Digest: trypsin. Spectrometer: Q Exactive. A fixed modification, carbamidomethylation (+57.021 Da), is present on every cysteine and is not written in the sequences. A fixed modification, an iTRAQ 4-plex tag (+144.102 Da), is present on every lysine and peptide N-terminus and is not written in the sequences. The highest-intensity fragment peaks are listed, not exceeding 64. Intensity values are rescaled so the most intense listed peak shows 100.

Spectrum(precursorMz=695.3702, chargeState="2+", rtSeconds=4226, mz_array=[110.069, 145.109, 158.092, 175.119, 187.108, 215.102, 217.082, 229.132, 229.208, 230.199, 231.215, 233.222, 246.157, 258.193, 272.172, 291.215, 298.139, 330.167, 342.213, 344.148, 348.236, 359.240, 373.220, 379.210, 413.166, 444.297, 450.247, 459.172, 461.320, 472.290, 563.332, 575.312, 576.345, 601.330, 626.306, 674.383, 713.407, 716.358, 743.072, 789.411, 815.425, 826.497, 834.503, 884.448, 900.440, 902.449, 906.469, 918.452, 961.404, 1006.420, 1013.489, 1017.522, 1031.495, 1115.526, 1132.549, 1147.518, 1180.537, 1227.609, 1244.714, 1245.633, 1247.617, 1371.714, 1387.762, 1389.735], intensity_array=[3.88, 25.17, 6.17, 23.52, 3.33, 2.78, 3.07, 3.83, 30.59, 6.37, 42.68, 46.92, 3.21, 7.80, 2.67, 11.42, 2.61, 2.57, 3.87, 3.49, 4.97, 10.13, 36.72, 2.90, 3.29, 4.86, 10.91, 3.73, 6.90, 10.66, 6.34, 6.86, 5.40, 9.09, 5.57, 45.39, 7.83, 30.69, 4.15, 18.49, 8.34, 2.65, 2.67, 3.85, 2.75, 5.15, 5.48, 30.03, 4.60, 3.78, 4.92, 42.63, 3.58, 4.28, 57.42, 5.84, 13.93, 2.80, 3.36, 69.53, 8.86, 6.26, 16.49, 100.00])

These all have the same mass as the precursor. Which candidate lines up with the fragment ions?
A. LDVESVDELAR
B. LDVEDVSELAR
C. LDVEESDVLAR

B fits best.

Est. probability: 0.99
Labelled peaks: 175.119 y1 | 246.157 y2 | 359.240 y3 | 575.312 y5 | 674.383 y6 | 789.411 y7 | 918.452 y8 | 1017.522 y9 | 1132.549 y10 | 258.193 b1 | 373.220 b2 | 472.290 b3 | 601.330 b4 | 716.358 b5 | 815.425 b6 | 1031.495 b8 | 158.092 y1-NH3 | 229.132 y2-NH3 | 342.213 y3-NH3 | 900.440 y8-H2O | 1115.526 y10-NH3 | 884.448 b7-H2O | 1013.489 b8-H2O | 230.199 a1 | 444.297 a3 | 1389.735 parent | 187.108 internal VS | 215.102 internal DV | 217.082 internal SE | 330.167 internal SEL | 344.148 internal DVE | 459.172 internal DVED | 145.109 whole tag